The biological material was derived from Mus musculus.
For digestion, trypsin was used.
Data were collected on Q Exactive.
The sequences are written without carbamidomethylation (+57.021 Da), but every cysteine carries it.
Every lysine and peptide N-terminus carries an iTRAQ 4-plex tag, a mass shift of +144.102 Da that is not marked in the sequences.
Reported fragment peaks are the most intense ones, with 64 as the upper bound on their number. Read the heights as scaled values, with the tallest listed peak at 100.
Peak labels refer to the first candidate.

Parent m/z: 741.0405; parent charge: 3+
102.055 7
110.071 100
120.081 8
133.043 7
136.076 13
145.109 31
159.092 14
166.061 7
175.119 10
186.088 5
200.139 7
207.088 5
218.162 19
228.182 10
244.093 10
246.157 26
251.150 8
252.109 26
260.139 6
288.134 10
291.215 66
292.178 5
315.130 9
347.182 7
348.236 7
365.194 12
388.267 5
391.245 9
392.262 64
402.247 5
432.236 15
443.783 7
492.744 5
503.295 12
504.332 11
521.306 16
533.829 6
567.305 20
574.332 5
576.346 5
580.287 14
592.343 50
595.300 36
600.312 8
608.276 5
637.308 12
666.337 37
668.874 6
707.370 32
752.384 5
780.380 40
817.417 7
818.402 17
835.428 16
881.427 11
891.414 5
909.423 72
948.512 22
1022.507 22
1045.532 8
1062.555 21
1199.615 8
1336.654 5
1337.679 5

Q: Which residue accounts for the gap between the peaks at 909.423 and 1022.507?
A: The observed gap, 113.084, agrees with the residue mass of leucine or isoleucine (L/I), 113.084.

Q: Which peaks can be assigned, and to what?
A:
ion	m/z
imm. H	110.071
b_6	909.423
y_1	291.215
y_2	392.262
y_4	592.343
b_5	780.380
b_4	666.337
b_3	595.300
y_5	707.370
whole tag	145.109
internal HN	252.109
b_1	246.157
b_7	1022.507
y_7	948.512
y_8	1062.555
a_3	567.305
a_1	218.162
y_6-NH3	818.402
y_6	835.428
y_3	521.306
b_2	432.236
imm. W	159.092
b_8^2	580.287
imm. Y	136.076
internal IHN	365.194
y_3-H2O	503.295
b_9^2	637.308
a_6	881.427
internal NE	244.093
internal ANE	315.130
y_9	1199.615
internal IH	251.150
y_9^2	600.312
y_8-NH3	1045.532
imm. E	102.055
y_6-H2O	817.417
b_6-H2O	891.414
a_5	752.384
y_4-H2O	574.332
internal AN	186.088

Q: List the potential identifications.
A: TWYANEIHNLQDAETK - 99%

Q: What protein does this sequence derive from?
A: Prostate and testis expressed 6 (Pate6, Q9CQB8), residues 53 to 68 (not unique: other genes encoding it, 1).

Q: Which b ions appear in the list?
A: b1, b2, b3, b4, b5, b6, b7, b8 and b9.

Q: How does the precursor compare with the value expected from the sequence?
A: Compared with the calculated m/z (741.0424), the error amounts to -2.6 ppm.

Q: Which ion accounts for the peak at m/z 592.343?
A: m/z 592.343 is assigned as y_4, that is, the last 4 residues (AETK), charge 1+.